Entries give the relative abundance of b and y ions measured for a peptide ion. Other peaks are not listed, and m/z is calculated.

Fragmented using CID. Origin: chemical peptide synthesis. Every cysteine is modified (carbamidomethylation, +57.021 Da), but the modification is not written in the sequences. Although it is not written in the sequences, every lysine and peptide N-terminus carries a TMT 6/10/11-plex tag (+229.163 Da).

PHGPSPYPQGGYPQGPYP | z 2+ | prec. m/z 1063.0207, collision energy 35
1749.855 : 60 (b15)
1692.833 : 50 (b14)
1661.759 : 40 (y16)
1564.775 : 10 (b13)
1467.722 : 799 (b12)
1420.653 : 40 (y13)
1304.658 : 80 (b11)
1247.637 : 40 (b10)
1190.616 : 80 (b9)
1160.537 : 160 (y11)
1005.489 : 999 (b17^2+)
965.504 : 320 (b7)
935.426 : 30 (y9)
923.957 : 50 (b16^2+)
899.913 : 20 (y17^2+)
875.431 : 210 (b15^2+)
846.920 : 290 (b14^2+)
821.383 : 70 (y7)
802.441 : 10 (b6)
782.891 : 20 (b13^2+)
734.365 : 160 (b12^2+)
705.388 : 50 (b5)
658.320 : 300 (y6)
652.833 : 30 (b11^2+)
624.322 : 20 (b10^2+)
561.267 : 10 (y5)
521.303 : 20 (b3)
464.282 : 50 (b2)
433.208 : 30 (y4)
376.187 : 10 (y3)

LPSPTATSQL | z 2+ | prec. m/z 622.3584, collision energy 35
1112.615 : 34 (b9)
984.556 : 711 (b8)
901.463 : 322 (y9)
897.524 : 999 (b7)
796.477 : 881 (b6)
725.440 : 305 (b5)
717.378 : 457 (y7)
527.339 : 627 (b3)
519.277 : 203 (y5)
448.240 : 373 (y4)
440.307 : 220 (b2)
347.193 : 305 (y3)
343.254 : 373 (b1)
260.160 : 220 (y2)

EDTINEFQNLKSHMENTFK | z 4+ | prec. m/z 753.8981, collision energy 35
1433.711 : 20 (b10)
1327.686 : 10 (y18^2+)
1320.627 : 40 (b9)
1245.620 : 10 (b17^2+)
1222.609 : 70 (y8)
1219.649 : 20 (y16^2+)
1206.584 : 80 (b8)
1195.097 : 10 (b16^2+)
1163.107 : 30 (y15^2+)
1138.075 : 40 (b15^2+)
1135.577 : 60 (y7)
1106.085 : 70 (y14^2+)
1078.525 : 180 (b7)
1073.554 : 30 (b14^2+)
1041.564 : 150 (y13^2+)
1008.034 : 280 (b13^2+)
998.518 : 350 (y6)
968.030 : 190 (y12^2+)
939.504 : 440 (b12^2+)
931.457 : 769 (b6)
904.000 : 569 (y11^2+)
895.988 : 370 (b11^2+)
885.460 : 110 (y18^3+)
879.772 : 140 (b18^3+)
867.477 : 529 (y5)
846.979 : 300 (y10^2+)
830.749 : 250 (b17^3+)
813.435 : 40 (y16^3+)
802.414 : 270 (b5)
797.067 : 270 (b16^3+)
790.437 : 559 (y9^2+)
775.740 : 70 (y15^3+)
759.052 : 150 (b15^3+)
738.435 : 999 (y4)
737.726 : 40 (y14^3+)
716.038 : 699 (b14^3+)
694.712 : 300 (y13^3+)
688.371 : 490 (b4)
672.358 : 749 (b13^3+)
645.689 : 80 (y12^3+)
624.392 : 330 (y3)
611.808 : 90 (y8^2+)
575.287 : 190 (b3)
568.292 : 100 (y7^2+)
564.988 : 50 (y10^3+)
527.294 : 40 (y9^3+)
523.344 : 460 (y2)
499.763 : 30 (y6^2+)
474.240 : 190 (b2)
434.242 : 20 (y5^2+)
376.276 : 350 (y1)
359.213 : 40 (b1)

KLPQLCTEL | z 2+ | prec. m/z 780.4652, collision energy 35
1198.738 : 30 (b6)
1038.708 : 100 (b5)
973.502 : 60 (y8)
925.624 : 80 (b4)
860.418 : 140 (y7)
714.918 : 999 (b8^2+)
700.512 : 340 (b2)
650.397 : 260 (b7^2+)
635.307 : 10 (y5)
599.873 : 310 (b6^2+)
587.428 : 160 (b1)
522.223 : 20 (y4)
519.857 : 120 (b5^2+)
463.315 : 130 (b4^2+)